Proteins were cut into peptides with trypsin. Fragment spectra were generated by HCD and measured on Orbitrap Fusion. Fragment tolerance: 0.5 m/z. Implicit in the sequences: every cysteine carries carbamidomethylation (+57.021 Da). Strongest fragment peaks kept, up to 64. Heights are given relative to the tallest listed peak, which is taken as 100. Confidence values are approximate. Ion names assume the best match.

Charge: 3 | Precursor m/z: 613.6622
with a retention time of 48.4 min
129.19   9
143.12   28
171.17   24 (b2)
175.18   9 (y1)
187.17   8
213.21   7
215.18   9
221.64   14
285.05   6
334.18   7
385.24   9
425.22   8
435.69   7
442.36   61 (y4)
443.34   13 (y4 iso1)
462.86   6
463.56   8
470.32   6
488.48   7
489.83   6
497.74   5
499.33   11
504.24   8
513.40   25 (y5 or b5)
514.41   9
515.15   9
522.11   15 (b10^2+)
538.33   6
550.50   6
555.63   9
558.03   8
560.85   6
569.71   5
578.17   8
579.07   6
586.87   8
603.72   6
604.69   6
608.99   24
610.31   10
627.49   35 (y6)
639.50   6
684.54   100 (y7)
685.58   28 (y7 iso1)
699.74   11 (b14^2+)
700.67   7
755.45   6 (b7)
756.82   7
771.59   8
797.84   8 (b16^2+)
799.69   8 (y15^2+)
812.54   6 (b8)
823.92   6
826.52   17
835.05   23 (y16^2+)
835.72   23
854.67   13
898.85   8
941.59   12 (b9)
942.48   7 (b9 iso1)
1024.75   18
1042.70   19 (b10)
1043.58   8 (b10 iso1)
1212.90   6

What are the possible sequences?
AVADRLEGETLGNAPVAR - high